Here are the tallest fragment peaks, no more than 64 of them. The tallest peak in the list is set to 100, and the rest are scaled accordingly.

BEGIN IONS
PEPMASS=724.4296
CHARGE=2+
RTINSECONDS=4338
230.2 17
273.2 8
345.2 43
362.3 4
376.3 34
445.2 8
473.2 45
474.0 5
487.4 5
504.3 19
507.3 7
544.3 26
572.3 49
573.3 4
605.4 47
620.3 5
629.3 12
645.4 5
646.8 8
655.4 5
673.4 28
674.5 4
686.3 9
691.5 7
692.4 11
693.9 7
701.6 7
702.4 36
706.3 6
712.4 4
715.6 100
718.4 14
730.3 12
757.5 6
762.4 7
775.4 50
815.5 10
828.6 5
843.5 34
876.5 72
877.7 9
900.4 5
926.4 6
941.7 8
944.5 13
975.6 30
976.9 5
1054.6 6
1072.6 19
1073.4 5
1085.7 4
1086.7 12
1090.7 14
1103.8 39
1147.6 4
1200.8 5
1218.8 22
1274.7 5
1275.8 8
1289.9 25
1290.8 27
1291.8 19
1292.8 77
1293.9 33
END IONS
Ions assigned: 345.2 b1, 376.3 y1, 445.2 a2, 473.2 b2, 474.0 b2 M+1, 487.4 y2-NH3, 504.3 y2, 544.3 a3, 572.3 b3, 573.3 b3 M+1, 605.4 y3, 645.4 a4, 655.4 b4-H2O, 673.4 b4, 674.5 b4 M+1, 701.6 y4-NH3, 712.4 b5-H2O, 715.6 precursor-H2O++, 718.4 y4, 730.3 b5, 757.5 y5-H2O, 775.4 y5, 815.5 a6, 843.5 b6, 876.5 y6, 877.7 y6 M+1, 926.4 b7-H2O, 944.5 b7, 975.6 y7, 1054.6 b8-H2O, 1072.6 b8, 1085.7 y8-H2O, 1086.7 y8-NH3, 1103.8 y8
Call: [TMT6plex]-DQVTGLTQK[TMT6plex], 99%
Mass error: -0.1 ppm; Share of listed intensity explained: 65%; Backbone bonds with an ion: 8 of 8; Protein match: N-acetyl-D-glucosamine kinase (PAPYR_4135, A0ABQ8UMP5); Residues: 900-908; Organism: Paratrimastix pyriformis; Neutral mass: 1446.845 Da

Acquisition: The sample originates from Paratrimastix pyriformis. Recorded for this sample: material: cells; tmt channels: differential centrifugation subcellular fractions (LOPIT). Peptides were generated by digestion with trypsin. Fragment spectra were generated by CID and measured on Orbitrap Fusion. Fragment m/z values are accurate only to about 0.5.